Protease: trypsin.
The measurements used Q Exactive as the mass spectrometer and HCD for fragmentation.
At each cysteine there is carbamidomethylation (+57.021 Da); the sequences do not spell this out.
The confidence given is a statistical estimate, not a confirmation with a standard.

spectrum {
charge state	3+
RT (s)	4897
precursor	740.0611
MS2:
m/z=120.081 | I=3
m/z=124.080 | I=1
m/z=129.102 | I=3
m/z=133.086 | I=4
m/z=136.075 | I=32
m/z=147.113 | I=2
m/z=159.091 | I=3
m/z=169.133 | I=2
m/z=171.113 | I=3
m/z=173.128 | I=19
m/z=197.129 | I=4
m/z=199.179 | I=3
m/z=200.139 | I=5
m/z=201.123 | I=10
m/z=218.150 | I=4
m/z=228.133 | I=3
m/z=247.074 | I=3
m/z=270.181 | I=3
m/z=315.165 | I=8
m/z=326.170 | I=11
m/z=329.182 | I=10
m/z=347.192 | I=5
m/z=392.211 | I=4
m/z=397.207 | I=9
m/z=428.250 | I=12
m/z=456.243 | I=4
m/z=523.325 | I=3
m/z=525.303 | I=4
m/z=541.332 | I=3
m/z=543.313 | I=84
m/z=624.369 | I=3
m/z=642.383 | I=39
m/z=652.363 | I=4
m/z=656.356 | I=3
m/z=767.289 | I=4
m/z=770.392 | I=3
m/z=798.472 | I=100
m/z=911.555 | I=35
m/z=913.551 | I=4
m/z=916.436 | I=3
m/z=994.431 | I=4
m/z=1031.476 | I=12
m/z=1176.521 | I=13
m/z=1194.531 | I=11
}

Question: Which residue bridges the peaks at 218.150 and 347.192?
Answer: Spacing 129.042 -> glutamate (E), residue mass 129.043.

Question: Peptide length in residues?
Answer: Peptide length = 20 residues.

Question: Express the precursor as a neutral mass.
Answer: 2217.161 Da, the result of (m/z minus 1.00728) times 3.

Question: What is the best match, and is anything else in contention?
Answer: TVNLLDMEDYLLGVVPVEAK
How sure: 99%

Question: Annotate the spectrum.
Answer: 147.113 [y(1)+], 218.150 [y(2)+], 347.192 [y(3)+], 543.313 [y(5)+], 642.383 [y(6)+], 798.472 [y(8)+], 911.555 [y(9)+], 201.123 [b(2)+], 315.165 [b(3)+], 428.250 [b(4)+], 541.332 [b(5)+], 656.356 [b(6)+], 916.436 [b(8)+], 1031.476 [b(9)+], 1194.531 [b(10)+], 129.102 [y(1)-H2O+], 200.139 [y(2)-H2O+], 329.182 [y(3)-H2O+], 525.303 [y(5)-H2O+], 624.369 [y(6)-H2O+], 523.325 [b(5)-H2O+], 1176.521 [b(10)-H2O+], 173.128 [a(2)+], 169.133 [VP-CO internal], 171.113 [LG internal], 197.129 [VP internal], 228.133 [NL internal], 247.074 [DM internal], 270.181 [LGV internal], 326.170 [PVE internal], 397.207 [PVEA internal], 456.243 [NLLD internal], 136.075 [imm Y]

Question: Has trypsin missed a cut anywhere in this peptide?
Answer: No site was missed.